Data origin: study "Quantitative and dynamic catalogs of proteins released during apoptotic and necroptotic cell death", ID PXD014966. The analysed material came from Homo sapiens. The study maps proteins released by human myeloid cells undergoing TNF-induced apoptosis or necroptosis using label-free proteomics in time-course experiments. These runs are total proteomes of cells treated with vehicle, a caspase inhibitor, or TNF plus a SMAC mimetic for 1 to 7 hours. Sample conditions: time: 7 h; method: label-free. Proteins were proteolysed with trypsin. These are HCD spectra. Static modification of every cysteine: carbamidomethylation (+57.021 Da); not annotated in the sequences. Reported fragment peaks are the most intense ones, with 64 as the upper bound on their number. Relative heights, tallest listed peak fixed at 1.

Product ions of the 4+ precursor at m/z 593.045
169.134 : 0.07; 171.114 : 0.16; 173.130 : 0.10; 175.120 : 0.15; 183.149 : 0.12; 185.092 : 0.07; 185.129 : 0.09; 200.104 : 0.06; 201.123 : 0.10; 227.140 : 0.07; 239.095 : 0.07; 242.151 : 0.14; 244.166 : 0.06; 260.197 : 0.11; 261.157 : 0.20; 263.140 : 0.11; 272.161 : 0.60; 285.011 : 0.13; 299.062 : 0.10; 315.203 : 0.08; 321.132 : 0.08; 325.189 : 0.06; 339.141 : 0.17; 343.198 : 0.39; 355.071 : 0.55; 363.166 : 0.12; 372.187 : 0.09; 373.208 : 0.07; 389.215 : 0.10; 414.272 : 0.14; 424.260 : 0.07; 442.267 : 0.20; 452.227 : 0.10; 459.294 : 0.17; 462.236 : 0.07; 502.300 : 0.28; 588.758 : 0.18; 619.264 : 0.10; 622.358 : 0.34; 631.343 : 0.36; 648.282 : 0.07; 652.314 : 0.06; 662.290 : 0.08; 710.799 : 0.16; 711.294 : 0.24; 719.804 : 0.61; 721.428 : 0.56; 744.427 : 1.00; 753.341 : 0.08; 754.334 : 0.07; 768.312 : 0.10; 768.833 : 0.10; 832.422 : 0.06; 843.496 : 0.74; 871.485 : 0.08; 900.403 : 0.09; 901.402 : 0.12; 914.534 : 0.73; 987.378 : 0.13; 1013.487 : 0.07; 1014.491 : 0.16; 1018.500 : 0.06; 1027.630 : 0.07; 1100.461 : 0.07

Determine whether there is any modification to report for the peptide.
No modification to report.

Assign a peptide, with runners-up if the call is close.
{"SNHLAENHSADFDPIVYAQIK": "99%"}

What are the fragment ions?
y2 at 260.20; y4 at 459.29; y5 at 622.36; y6 at 721.43; b3 at 339.14; b4 at 452.23; b6 at 652.31; b11^2 at 588.76; b12^2 at 662.29; b13^2 at 719.80; y4-NH3 at 442.27; y8-NH3 at 914.53; b3-H2O at 321.13; b13-H2O^2 at 710.80; b13-NH3^2 at 711.29; int. YAQ at 363.17; int. VYAQ at 462.24
Looks chimeric with: TGLAVLELQNK, 2+, precursor 593.35. Ions: y2 at 261.16; b3 at 272.16; b4 at 343.20; y3 at 389.22; y4 at 502.30; y5 at 631.34; y6 at 744.43; y7 at 843.50